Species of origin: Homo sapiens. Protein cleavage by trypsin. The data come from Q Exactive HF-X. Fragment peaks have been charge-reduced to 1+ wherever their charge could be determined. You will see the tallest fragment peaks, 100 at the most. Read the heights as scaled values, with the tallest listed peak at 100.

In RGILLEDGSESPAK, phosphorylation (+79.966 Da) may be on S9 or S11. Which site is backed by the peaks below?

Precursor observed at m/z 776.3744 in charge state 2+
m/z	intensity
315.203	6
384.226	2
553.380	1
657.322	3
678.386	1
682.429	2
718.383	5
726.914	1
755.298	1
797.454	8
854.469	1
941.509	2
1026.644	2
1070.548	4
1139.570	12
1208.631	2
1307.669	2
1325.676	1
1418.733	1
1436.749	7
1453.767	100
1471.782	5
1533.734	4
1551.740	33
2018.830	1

Placement on S11 fits b9 at 941.509 and b10 at 1070.548; placement on S9 does not. The modification is located at S11, i.e. RGILLEDGSES[Phospho]PAK.

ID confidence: 99%
Marked peaks:
315.203 y3
755.298 y7
553.380 b5
682.429 b6
797.454 b7
854.469 b8
941.509 b9
1070.548 b10
384.226 y4-H3PO4
657.322 y7-H3PO4
1139.570 b11-H3PO4
1307.669 b13-H3PO4
1551.740 prec